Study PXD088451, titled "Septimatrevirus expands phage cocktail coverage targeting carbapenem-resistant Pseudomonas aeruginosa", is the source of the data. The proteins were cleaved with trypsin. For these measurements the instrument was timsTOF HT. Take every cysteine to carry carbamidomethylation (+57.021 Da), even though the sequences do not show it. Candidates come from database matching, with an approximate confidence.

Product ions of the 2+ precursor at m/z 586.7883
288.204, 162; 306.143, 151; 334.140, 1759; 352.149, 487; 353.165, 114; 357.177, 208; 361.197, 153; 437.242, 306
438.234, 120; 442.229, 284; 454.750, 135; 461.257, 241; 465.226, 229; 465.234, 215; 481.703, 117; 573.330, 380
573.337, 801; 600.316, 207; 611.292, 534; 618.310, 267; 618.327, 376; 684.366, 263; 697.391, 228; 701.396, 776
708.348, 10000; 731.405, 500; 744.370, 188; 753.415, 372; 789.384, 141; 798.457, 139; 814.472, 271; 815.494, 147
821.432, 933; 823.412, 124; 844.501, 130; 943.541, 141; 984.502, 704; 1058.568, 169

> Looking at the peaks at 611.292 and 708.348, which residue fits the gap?
With a residue mass of 97.053, proline (P) matches the gap of 97.056.

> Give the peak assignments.
708.348 [y5]; 334.140 [b3-H2O]; 821.432 [y6]; 984.502 [y7]; 611.292 [y4]; 352.149 [b3]; 437.242 [a4]; 465.234 [b4]; 361.197 [y2]

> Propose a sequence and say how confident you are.
STYIPSYWR 99%

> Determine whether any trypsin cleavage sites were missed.
No site was missed.

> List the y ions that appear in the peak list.
y2, y4, y5, y6 and y7.